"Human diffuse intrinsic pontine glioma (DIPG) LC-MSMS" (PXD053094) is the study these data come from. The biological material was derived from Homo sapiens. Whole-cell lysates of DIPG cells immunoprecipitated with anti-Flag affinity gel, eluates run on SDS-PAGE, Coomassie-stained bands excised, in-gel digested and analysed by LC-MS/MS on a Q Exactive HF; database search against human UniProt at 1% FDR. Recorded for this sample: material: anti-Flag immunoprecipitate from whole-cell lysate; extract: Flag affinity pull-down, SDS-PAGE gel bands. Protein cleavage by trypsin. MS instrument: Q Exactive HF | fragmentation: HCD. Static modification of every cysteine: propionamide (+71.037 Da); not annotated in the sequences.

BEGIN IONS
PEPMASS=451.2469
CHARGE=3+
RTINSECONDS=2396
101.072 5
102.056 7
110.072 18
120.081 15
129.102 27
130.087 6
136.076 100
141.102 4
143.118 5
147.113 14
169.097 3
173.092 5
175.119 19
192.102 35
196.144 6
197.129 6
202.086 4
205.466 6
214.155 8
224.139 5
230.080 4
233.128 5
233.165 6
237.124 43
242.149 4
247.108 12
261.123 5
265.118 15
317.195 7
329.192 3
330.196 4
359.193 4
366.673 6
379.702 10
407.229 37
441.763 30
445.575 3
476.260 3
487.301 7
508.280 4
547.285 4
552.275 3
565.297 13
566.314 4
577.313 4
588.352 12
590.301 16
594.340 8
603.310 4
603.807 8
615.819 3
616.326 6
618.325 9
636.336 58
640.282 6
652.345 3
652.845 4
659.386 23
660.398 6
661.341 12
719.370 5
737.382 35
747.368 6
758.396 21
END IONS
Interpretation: KQLSHPANFGPR
Probability correct: 0.99
Calculated monoisotopic mass: 1350.7157 Da
Share of listed intensity explained: 19%
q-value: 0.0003
Order taken from the database: K1-H5, G10-P11
Assignments:
  101.072 Imm-Q
  110.072 Imm-H
  120.081 b2-H2O^2
  175.119 y1
  329.192 y3
  379.702 y7^2
  445.575 prec-NH3^3
  476.260 y4
  577.313 b5-NH3
  590.301 y5
  594.340 b5
  603.310 y11-H2O^2
  603.807 y11-NH3^2
  661.341 y6
  758.396 y7